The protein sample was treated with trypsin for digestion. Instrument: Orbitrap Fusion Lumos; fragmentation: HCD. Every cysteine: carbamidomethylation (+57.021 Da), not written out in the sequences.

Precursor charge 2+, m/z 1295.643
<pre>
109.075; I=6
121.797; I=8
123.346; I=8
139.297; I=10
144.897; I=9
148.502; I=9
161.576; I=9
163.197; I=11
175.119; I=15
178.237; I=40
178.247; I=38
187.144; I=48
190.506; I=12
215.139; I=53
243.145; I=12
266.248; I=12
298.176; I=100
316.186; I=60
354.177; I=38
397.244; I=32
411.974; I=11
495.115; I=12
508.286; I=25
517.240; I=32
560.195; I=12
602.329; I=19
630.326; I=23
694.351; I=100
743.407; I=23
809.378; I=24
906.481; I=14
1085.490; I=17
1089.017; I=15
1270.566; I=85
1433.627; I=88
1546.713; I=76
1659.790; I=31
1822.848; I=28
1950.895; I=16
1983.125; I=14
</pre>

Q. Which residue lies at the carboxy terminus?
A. R (arginine).

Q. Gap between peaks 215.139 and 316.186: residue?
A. The spacing of 101.047 matches threonine (T), whose residue mass is 101.048.

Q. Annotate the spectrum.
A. [(175.119, "y1"), (508.286, "y4"), (694.351, "y6"), (809.378, "y7"), (1085.490, "y9"), (1270.566, "y11"), (1433.627, "y12"), (1546.713, "y13"), (1659.790, "y14"), (1822.848, "y15"), (215.139, "b2"), (316.186, "b3"), (298.176, "b3-18"), (397.244, "b4-18"), (187.144, "a2"), (354.177, "int(PAGQ)"), (517.240, "int(PAGQY)"), (630.326, "int(PAGQYI)")]

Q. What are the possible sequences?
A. TITVPAGQYILYGQFEDGEYGIR [99%]

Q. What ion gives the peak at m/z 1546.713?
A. The ion y13 gives the peak at m/z 1546.713; it corresponds to the last 13 residues (LYGQFEDGEYGIR), charge 1+.

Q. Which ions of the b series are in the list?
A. b2 and b3.

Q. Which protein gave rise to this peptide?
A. Lipocalin-like domain-containing protein (CTM62_07355, A0A2D3L7J7), residues 110 to 132 (shared; other genes: 5).

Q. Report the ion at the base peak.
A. That peak, m/z 298.176, is b3-18: the first 3 residues (TIT), charge 1+ after loss of water.